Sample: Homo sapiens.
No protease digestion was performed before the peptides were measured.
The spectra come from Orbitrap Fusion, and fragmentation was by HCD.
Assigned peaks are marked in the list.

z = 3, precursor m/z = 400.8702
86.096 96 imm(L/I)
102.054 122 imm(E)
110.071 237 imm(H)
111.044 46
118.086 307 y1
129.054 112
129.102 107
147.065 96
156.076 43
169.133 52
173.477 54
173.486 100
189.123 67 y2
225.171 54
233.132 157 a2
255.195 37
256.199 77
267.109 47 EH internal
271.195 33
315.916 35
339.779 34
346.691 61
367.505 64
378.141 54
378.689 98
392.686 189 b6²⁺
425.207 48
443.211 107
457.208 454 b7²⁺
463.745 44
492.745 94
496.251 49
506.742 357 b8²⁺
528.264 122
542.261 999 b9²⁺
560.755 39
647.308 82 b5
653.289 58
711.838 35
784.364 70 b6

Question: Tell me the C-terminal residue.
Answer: Valine (V).

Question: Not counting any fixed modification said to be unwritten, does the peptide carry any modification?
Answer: Yes, this peptide has oxidation on M1.

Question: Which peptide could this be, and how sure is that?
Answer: M(ox)LKEEHEVAV, very strong

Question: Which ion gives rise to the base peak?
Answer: At m/z 542.261 the ion is b9²⁺, which denotes the first 9 residues (MLKEEHEVA), charge 2+.